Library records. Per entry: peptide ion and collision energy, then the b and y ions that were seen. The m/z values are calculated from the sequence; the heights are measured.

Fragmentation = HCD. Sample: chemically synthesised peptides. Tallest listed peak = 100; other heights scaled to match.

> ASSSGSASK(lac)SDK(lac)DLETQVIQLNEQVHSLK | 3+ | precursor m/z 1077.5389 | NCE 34
147.113 36 <y1>
159.076 17 <b2>
347.229 32 <y3>
477.194 14 <b6>
484.288 54 <y4>
583.356 18 <y5>
711.415 15 <y6>
840.457 21 <y7>
922.411 16 <b10>
954.500 91 <y8>
1067.584 84 <y9>
1195.643 92 <y10>
1308.727 100 <y11>
1352.581 19 <b13>
1407.795 47 <y12>
1535.854 30 <y13>
1636.902 39 <y14>
1765.944 16 <y15>

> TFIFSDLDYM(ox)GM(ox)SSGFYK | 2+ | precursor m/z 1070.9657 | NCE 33
147.113 20 <y1>
249.123 100 <b2>
310.176 18 <y2>
362.207 25 <b3>
457.245 9 <y3>
514.266 15 <y4>
601.298 16 <y5>
688.330 20 <y6>
892.387 15 <y8>

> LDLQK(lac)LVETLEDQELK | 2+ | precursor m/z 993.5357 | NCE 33
147.113 26 <y1>
229.118 47 <b2>
260.197 16 <y2>
342.202 34 <b3>
389.239 11 <y3>
470.261 35 <b4>
517.298 32 <y4>
632.325 38 <y5>
670.377 48 <b5>
761.368 36 <y6>
783.461 18 <b6>
874.452 31 <y7>
975.499 60 <y8>
1104.542 97 <y9>
1203.610 100 <y10>
1316.694 92 <y11>
1516.810 43 <y12>
1644.869 6 <y13>

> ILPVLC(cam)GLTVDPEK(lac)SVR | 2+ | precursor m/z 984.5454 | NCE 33
175.119 9 <y1>
227.175 7 <b2>
324.228 5 <b3>
361.219 2 <y3>
423.297 8 <b4>
561.336 7 <y4>
787.431 100 <y6>
902.458 17 <y7>
1001.526 11 <y8>
1102.574 26 <y9>
1215.658 7 <y10>
1272.679 27 <y11>

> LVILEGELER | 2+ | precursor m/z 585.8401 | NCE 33
175.119 12 <y1>
213.160 70 <b2>
304.162 3 <y2>
326.244 19 <b3>
417.246 8 <y3>
423.222 1 <y7++>
439.328 2 <b4>
479.764 1 <y8++>
546.288 3 <y4>
603.310 54 <y5>
732.352 79 <y6>
845.436 92 <y7>
958.520 100 <y8>
1057.589 8 <y9>

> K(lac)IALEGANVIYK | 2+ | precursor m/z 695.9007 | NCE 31
147.113 71 <y1>
310.176 48 <y2>
314.207 68 <b2>
354.208 9 <y6++>
385.245 100 <b3>
423.260 16 <y3>
435.240 11 <b8++>
498.329 5 <b4>
522.329 15 <y4>
541.316 4 <b10++>
627.371 11 <b5>
636.372 15 <y5>
707.409 12 <y6>
764.430 44 <y7>
869.473 1 <b8>
893.473 39 <y8>
968.541 5 <b9>
1006.557 38 <y9>
1077.594 72 <y10>
1190.678 10 <y11>

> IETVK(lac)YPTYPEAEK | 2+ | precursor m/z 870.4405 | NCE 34
147.113 7 <y1>
243.134 32 <b2>
276.155 3 <y2>
344.182 26 <b3>
347.193 15 <y3>
443.250 6 <b4>
467.729 1 <y8++>
476.235 4 <y4>
573.288 94 <y5>
643.366 2 <b5>
697.348 2 <b11++>
736.351 18 <y6>
837.399 8 <y7>
934.452 100 <y8>
1097.515 43 <y9>
1297.631 20 <y10>
1396.699 3 <y11>
1497.747 2 <y12>

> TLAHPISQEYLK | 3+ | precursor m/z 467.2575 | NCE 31
147.113 23 <y1>
215.139 25 <b2>
260.197 6 <y2>
286.176 1 <b3>
317.190 1 <b6++>
384.200 2 <y6++>
423.260 17 <y3>
489.269 14 <y8++>
520.288 1 <b5>
552.303 9 <y4>
557.798 21 <y9++>
593.317 18 <y10++>
627.330 3 <b11++>
633.372 2 <b6>
649.859 15 <y11++>
680.361 5 <y5>
720.404 3 <b7>
767.393 17 <y6>
848.462 1 <b8>
880.477 6 <y7>
977.530 100 <y8>
1140.568 1 <b10>

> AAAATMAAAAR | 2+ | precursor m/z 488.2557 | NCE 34
143.081 60 <b2>
175.119 30 <y1>
214.119 100 <b3>
285.156 48 <b4>
346.181 1 <y7++>
386.203 1 <b5>
691.356 81 <y7>
762.393 72 <y8>
833.430 83 <y9>

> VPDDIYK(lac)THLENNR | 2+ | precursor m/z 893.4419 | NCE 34
175.119 8 <y1>
197.128 7 <b2>
289.162 2 <y2>
312.155 4 <b3>
403.205 26 <y3>
427.182 43 <b4>
532.247 32 <y4>
540.266 15 <b5>
542.281 9 <y8++>
623.812 13 <y9++>
645.331 35 <y5>
680.354 14 <y10++>
703.330 6 <b6>
737.868 11 <y11++>
782.390 66 <y6>
795.381 8 <y12++>
843.908 50 <y13++>
883.438 100 <y7>
1004.494 3 <b8>
1083.554 69 <y8>
1141.552 4 <b9>
1246.617 100 <y9>
1359.702 19 <y10>
1474.729 11 <y11>
1589.755 24 <y12>
1686.808 3 <y13>